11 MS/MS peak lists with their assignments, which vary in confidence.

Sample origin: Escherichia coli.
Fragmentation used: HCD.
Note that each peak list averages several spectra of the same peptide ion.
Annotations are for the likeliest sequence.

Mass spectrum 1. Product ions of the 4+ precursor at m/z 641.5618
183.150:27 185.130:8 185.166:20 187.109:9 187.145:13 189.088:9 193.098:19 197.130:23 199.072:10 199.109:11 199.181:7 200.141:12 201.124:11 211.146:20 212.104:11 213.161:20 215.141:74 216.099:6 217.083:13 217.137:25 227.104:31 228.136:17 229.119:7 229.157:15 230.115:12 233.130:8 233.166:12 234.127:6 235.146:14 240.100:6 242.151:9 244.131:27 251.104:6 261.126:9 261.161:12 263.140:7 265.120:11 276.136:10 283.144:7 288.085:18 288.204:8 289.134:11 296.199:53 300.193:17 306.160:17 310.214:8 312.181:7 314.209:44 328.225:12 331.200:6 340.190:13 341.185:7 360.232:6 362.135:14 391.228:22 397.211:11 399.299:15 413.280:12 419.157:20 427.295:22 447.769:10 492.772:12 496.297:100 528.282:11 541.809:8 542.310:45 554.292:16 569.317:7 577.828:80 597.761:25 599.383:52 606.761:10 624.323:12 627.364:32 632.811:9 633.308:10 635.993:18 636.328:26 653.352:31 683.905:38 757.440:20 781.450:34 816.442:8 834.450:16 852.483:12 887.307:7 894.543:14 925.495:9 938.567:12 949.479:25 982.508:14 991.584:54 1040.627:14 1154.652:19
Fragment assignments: y2 +HR = 312.181 | y5 +VNQ = 653.352 | y6 +K = 781.450 | y6²⁺ = 391.228 | y7 +I = 894.543 | y7²⁺ = 447.769 | y8 +P = 991.584 | y8²⁺ = 496.297 | y8³⁺ = 331.200 | y9 +Y = 1154.652 | y9²⁺ = 577.828 | y10²⁺ +V = 627.364 | y11²⁺ +L = 683.905 | y12²⁺ +F = 757.440 | y16²⁺ = 982.508 | b2 +ES = 217.083 | b8 = 887.307 | y5-NH3 = 636.328 | y9-NH3²⁺ = 569.317 | b2-H2O = 199.072 | b3-H2O = 362.135 | b4-H2O = 419.157 | a2 = 189.088 | internal N(+0.98)GD = 288.085 | internal FLV = 360.232
Candidates:
  ESYGYN(+0.98)GDYFLVYPIKVNQHR [firm, 99%]
Chemical formula: C119H167N29O35

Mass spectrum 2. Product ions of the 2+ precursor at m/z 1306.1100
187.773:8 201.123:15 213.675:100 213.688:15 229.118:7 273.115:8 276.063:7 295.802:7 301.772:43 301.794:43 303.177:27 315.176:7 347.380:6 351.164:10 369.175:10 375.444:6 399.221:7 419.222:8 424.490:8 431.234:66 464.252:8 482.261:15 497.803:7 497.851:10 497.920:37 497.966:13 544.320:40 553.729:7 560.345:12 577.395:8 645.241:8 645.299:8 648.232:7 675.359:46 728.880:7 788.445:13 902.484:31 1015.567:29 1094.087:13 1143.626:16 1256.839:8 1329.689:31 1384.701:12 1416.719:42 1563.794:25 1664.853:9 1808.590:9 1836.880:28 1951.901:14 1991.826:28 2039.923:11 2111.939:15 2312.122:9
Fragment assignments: y2 +QR = 303.177 | y3 +Q = 431.234 | y4 +L = 544.320 | y5 +M = 675.359 | y6 +L = 788.445 | y7 +N = 902.484 | y8 +L = 1015.567 | y9 +Q = 1143.626 | y11 +GE = 1329.689 | y12 +S = 1416.719 | y13 +F = 1563.794 | y14 +T = 1664.853 | y16 +GD = 1836.880 | y17 +D = 1951.901 | y18 +C(+57.02) = 2111.939 | b2 +EV = 229.118 | b4-H2O = 369.175 | b5-H2O = 482.261 | a2 = 201.123 | internal C(+57.02)D = 276.063
Candidates:
  EVASLC(+57.02)DGDTFSGEQLNLMLQQR [firm, 99%]
Chemical formula: C108H175N31O40S2

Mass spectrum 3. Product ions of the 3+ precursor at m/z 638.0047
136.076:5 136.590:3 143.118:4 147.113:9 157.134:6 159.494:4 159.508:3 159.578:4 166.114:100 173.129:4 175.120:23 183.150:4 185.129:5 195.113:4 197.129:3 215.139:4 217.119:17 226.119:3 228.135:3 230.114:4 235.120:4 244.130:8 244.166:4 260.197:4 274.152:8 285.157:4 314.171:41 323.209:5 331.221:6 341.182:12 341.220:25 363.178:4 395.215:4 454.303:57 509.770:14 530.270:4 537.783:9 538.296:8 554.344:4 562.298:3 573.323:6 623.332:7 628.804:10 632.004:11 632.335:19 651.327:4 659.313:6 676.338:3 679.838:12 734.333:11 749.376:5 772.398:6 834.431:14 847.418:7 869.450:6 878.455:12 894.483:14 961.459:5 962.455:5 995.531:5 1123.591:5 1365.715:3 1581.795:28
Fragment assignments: y1 +R = 175.120 | y2 +R = 331.221 | y2²⁺ = 166.114 | y4²⁺ +TD = 274.152 | y5 +E = 676.338 | y6²⁺ +L = 395.215 | y8²⁺ +TQ = 509.770 | y11²⁺ +PGE = 651.327 | y12²⁺ +G = 679.838 | b3 +GGI = 228.135 | b4 +G = 285.157 | b6 +LR = 554.344 | b10 = 894.483 | b11 +T = 995.531 | b12 +Q = 1123.591 | b12²⁺ = 562.298 | b14 +LE = 1365.715 | b16 +TD = 1581.795 | b17²⁺ +R = 869.450 | y4-NH3 = 530.270 | y5-NH3 = 659.313 | y6-NH3 = 772.398 | y13-NH3²⁺ = 749.376 | y15-NH3²⁺ = 834.431 | precursor-H2O³⁺ = 632.004 | precursor-NH3³⁺ = 632.335 | internal TQ = 230.114 | internal GIGL = 341.220
Candidates:
  GGIGLRGPGETQLETDRR [firm, 99%]
Chemical formula: C78H134N28O28

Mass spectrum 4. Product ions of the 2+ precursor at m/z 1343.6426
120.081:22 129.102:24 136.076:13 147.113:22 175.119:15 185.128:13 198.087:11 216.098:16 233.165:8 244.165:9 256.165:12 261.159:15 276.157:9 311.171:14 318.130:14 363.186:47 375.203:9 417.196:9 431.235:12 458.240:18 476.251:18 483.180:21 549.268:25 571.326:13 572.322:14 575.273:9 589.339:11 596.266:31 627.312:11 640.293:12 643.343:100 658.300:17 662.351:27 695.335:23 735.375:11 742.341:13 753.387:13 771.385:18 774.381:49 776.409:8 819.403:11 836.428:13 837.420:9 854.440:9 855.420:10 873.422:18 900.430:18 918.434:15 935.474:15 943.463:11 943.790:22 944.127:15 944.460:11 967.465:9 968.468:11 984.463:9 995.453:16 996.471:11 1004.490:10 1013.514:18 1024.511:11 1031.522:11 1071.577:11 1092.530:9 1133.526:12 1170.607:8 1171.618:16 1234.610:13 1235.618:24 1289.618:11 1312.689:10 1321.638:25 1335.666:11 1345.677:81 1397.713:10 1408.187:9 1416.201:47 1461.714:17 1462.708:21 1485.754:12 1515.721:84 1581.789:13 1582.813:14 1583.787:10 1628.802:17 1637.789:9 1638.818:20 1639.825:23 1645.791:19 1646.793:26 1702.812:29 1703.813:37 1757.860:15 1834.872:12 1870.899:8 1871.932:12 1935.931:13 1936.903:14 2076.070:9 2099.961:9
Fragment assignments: y1 +K = 147.113 | y2 +E = 276.157 | y3 +S = 363.186 | y4 +W = 549.268 | y5 +L = 662.351 | y10 = 1235.618 | y12 +PE = 1461.714 | y14 +PS = 1645.791 | y15 +G = 1702.812 | b2 +FL = 261.159 | b3 +N = 375.203 | b4 +T = 476.251 | b5 +L = 589.339 | b8 +YTM = 984.463 | y1-H2O = 129.102 | y12-CH4SO = 1397.713 | y14-CH4SO = 1581.789 | y15-CH4SO = 1638.818 | y17-CH4SO = 1870.899 | b4-H2O = 458.240 | b5-H2O = 571.326 | b5-NH3 = 572.322 | b6-NH3 = 735.375 | b7-NH3 = 836.428 | b8-NH3 = 967.465 | a2 = 233.165 | imm. F = 120.081 | imm. Y = 136.076 | b7-NH3 isotope = 837.420 | y12 isotope = 1462.708 | y14-CH4SO isotope = 1582.813 | y15-CH4SO isotope = 1639.825 | y14 isotope = 1646.793 | y15 isotope = 1703.813 | y17-CH4SO isotope = 1871.932
Candidates:
  FLNTLYTMGPSPEPN(+0.98)M(+15.99)TILWSEK [firm, 99%]
Chemical formula: C122H184N26O38S2

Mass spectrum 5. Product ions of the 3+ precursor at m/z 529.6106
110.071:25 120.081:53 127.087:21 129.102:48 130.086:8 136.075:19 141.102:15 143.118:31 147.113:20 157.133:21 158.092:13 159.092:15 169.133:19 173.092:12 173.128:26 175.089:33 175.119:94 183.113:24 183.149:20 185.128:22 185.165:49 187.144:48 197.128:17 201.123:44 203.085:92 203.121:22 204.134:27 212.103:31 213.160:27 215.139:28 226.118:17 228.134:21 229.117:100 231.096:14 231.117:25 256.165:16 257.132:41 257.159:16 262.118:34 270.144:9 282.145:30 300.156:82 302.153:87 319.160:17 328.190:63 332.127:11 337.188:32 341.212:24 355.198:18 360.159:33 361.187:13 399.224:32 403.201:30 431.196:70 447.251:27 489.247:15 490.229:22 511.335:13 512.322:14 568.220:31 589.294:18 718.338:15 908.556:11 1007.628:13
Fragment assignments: y1 +K = 147.113 | y2 +G = 204.134 | y3 +N(+0.98) = 319.160 | y5 +NG = 490.229 | y6 +V = 589.294 | y7 +E = 718.338 | b2 +FN = 262.118 | b3 +V = 361.187 | b4 +Q = 489.247 | y1-H2O = 129.102 | y1-NH3 = 130.086 | imm. F = 120.081
Candidates:
  FNVQPLGIEVNGN(+0.98)GK [fair, 75%]
  FNVQPLGIEVN(+0.98)GNGK [speculative, 15%]

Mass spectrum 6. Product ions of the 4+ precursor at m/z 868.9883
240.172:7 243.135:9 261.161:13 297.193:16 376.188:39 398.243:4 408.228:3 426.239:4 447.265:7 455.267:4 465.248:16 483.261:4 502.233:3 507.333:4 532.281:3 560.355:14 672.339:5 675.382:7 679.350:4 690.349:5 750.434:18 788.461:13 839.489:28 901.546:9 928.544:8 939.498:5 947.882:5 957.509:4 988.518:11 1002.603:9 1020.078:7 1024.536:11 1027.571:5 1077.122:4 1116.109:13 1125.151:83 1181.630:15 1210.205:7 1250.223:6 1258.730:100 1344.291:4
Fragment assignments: y5 = 560.355 | y6 +D = 675.382 | y7 +L = 788.461 | y8 +L = 901.546 | y9 +T = 1002.603 | y18²⁺ = 1020.078 | y20²⁺ +PL = 1125.151 | y20³⁺ = 750.434 | y22²⁺ +GI = 1210.205 | y23²⁺ +P = 1258.730 | y23³⁺ = 839.489 | y26³⁺ +PGL = 928.544 | b2 +FI = 261.161 | b3 +D = 376.188 | b5 +VG = 532.281 | b7 +TG = 690.349 | b10 +PGL = 957.509 | y23-NH3²⁺ = 1250.223 | b7-H2O = 672.339 | b10-H2O = 939.498
Candidates:
  FIDVGTGPGLPGIPLSIVRPEAHFTLLDSLGKR [good, 90%]
Chemical formula: C160H258N42O44

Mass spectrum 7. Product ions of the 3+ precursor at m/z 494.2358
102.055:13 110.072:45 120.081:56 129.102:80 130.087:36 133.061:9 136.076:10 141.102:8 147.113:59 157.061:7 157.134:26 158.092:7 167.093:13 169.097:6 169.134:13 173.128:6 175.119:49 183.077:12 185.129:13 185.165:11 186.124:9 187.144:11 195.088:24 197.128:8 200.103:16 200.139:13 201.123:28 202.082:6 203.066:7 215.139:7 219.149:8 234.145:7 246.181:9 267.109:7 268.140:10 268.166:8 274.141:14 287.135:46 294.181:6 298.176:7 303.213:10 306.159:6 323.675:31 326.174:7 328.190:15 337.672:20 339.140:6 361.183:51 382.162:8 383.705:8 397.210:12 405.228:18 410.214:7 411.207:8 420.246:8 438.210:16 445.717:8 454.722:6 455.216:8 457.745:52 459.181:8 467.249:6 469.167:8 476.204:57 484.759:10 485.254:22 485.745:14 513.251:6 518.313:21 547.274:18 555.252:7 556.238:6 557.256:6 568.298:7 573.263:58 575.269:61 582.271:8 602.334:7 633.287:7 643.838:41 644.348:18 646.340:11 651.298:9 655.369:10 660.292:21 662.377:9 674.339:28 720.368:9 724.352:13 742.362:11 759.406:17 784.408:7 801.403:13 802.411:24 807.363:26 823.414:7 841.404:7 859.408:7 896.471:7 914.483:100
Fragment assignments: y1 +R = 175.119 | y3 +GE = 361.183 | y5 +PN(+0.98) = 573.263 | y5²⁺ = 287.135 | y6 +S = 660.292 | y7 +F = 807.363 | b3 +GGS = 202.082 | b4 +H = 339.140 | b5 +V = 438.210 | b6 +H = 575.269 | b7 +V = 674.339 | b7²⁺ = 337.672 | b8²⁺ +F = 411.207 | b9²⁺ +S = 454.722 | y1-NH3 = 158.092 | y4-NH3 = 459.181 | y5-H2O = 555.252 | y5-NH3 = 556.238 | b6-H2O = 557.256 | b9-H2O²⁺ = 445.717 | a5 = 410.214 | a6 = 547.274 | a7 = 646.340 | imm. E = 102.055 | imm. H = 110.072 | imm. F = 120.081
Candidates:
  GGSHVHVFSPN(+0.98)GER [firm, 99%]
Chemical formula: C63H93N21O21

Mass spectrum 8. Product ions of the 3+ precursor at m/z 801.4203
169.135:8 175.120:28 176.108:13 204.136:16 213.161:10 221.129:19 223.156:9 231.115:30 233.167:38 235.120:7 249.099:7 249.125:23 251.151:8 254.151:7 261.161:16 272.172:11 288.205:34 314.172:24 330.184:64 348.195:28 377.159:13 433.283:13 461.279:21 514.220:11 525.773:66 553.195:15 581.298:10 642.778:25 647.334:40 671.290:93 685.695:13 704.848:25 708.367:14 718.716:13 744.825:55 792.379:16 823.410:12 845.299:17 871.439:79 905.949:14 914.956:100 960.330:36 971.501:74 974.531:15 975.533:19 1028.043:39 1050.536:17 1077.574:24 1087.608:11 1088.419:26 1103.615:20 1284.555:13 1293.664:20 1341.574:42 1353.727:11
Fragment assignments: y1 +R = 175.120 | y2 +I = 288.205 | y5 +QYE = 708.367 | y8 +ARD = 1050.536 | y8²⁺ = 525.773 | y10 +KD = 1293.664 | y10²⁺ = 647.334 | y11²⁺ +N(+0.98) = 704.848 | y14²⁺ +PHV = 871.439 | y15²⁺ +S = 914.956 | y16²⁺ +I = 971.501 | y17²⁺ +L = 1028.043 | y17³⁺ = 685.695 | y18²⁺ +V = 1077.574 | y18³⁺ = 718.716 | b2 +FT = 249.125 | b3 +V = 348.195 | b4 +L = 461.279 | y15-H2O²⁺ = 905.949 | b2-H2O = 231.115 | b3-H2O = 330.184 | a2 = 221.129 | a4 = 433.283 | internal VL = 213.161 | internal PH = 235.120
Candidates:
  FTVLISPHVN(+0.98)KDARDQYEIR [firm, 99%]
Chemical formula: C107H168N30O33

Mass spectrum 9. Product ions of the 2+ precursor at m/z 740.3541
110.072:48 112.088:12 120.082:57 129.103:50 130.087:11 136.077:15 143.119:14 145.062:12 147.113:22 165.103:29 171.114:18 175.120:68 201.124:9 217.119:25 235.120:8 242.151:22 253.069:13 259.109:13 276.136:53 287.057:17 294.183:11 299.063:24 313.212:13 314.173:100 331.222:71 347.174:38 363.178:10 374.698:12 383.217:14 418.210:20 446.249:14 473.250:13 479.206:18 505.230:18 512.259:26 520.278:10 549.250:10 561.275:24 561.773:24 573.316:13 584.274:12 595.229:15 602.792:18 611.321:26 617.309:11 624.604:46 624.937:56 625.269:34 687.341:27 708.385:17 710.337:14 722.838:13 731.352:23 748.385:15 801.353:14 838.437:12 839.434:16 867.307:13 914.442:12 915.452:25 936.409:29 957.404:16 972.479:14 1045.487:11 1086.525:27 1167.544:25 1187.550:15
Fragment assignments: y1 +R = 175.120 | y2 +R = 331.222 | y3 +D = 446.249 | y4 +D = 561.275 | y11²⁺ = 602.792 | b2 +FQ = 276.136 | b3 +A = 347.174 | b4 +A = 418.210 | b5 +M = 549.250 | y2-H2O = 313.212 | y7-NH3 = 801.353 | y8-NH3 = 914.442 | y9-NH3 = 1045.487 | y11-NH3 = 1187.550 | b2-NH3 = 259.109 | precursor-H2O²⁺ = 731.352 | imm. R-NH3 = 112.088 | imm. F = 120.082
Candidates:
  FQAAMLAADDDRR [firm, 99%]
Chemical formula: C61H98N20O21S

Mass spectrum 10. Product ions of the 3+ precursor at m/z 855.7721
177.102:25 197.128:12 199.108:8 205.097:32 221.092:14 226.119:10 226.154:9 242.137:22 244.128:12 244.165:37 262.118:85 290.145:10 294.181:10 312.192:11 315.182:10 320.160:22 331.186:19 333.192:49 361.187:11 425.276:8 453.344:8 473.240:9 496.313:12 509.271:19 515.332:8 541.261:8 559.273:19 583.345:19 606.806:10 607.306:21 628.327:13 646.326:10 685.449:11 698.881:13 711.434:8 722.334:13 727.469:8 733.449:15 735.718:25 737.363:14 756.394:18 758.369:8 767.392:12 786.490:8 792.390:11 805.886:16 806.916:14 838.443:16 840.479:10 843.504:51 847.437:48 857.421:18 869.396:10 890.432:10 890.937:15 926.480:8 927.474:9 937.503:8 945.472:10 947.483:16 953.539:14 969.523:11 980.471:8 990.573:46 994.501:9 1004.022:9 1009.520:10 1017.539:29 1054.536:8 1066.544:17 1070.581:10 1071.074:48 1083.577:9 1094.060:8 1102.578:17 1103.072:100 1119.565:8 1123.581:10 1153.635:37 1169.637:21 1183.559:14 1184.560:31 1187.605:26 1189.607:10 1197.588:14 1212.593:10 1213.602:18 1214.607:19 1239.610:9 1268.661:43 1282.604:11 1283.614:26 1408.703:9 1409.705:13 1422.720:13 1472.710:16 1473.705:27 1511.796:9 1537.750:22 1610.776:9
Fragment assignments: y8 = 792.390 | y10 +PK = 1017.539 | y10²⁺ = 509.271 | y14 = 1473.705 | y14²⁺ = 737.363 | y15 +H = 1610.776 | y15²⁺ = 805.886 | y17²⁺ +AV = 890.937 | y18²⁺ +I = 947.483 | y19²⁺ +L = 1004.022 | y20²⁺ +T = 1054.536 | y21²⁺ +P = 1103.072 | b2 +GF = 205.097 | b3 +G = 262.118 | b4 +V = 361.187 | b6 +PT = 559.273 | b19²⁺ = 980.471 | y10-CH4SO = 953.539 | y14-CH4SO = 1409.705 | y21-CH4SO²⁺ = 1071.074 | y21-H2O²⁺ = 1094.060 | b6-H2O = 541.261 | a2 = 177.102 | a4 = 333.192 | internal PTL-H2O = 294.181 | internal PTL = 312.192 | internal PTLI = 425.276 | internal PTLIA = 496.313
Candidates:
  GFGVPTLIAVHPEN(+0.98)DPKGEGM(+15.99)AIAK [firm, 99%]
Chemical formula: C114H181N29O36S

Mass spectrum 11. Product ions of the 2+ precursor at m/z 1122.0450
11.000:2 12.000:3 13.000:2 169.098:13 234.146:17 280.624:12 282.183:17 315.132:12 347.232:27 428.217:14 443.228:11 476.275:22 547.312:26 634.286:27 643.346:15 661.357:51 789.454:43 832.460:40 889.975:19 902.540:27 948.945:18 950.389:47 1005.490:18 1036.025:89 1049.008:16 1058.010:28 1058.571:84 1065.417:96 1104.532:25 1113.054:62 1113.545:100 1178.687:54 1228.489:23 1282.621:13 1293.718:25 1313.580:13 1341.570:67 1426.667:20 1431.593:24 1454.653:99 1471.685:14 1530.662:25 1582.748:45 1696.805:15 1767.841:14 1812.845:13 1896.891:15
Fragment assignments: y2 +SK = 234.146 | y3 +L = 347.232 | y4 +E = 476.275 | y5 +A = 547.312 | y6 +N = 661.357 | y7 +K = 789.454 | y8 +I = 902.540 | y10 +YI = 1178.687 | y11 +D = 1293.718 | y14²⁺ +RVD = 832.460 | y15²⁺ +D = 889.975 | y17²⁺ +YE = 1036.025 | b8 = 950.389 | b9 +D = 1065.417 | b10 +Y = 1228.489 | b11 +I = 1341.570 | b12 +I = 1454.653 | b13 +K = 1582.748 | b14 +N = 1696.805 | b15 +A = 1767.841 | b16 +E = 1896.891 | b16²⁺ = 948.945 | b17²⁺ +L = 1005.490 | b18²⁺ +S = 1049.008 | y6-H2O = 643.346 | a11 = 1313.580 | a12 = 1426.667 | precursor-H2O²⁺ = 1113.054 | precursor-NH3²⁺ = 1113.545 | internal NAE = 315.132 | internal NAEL = 428.217 | internal KNAE = 443.228
Candidates:
  GDYEDRVDDYIIKNAELSK [firm, 99%]
Chemical formula: C97H151N25O36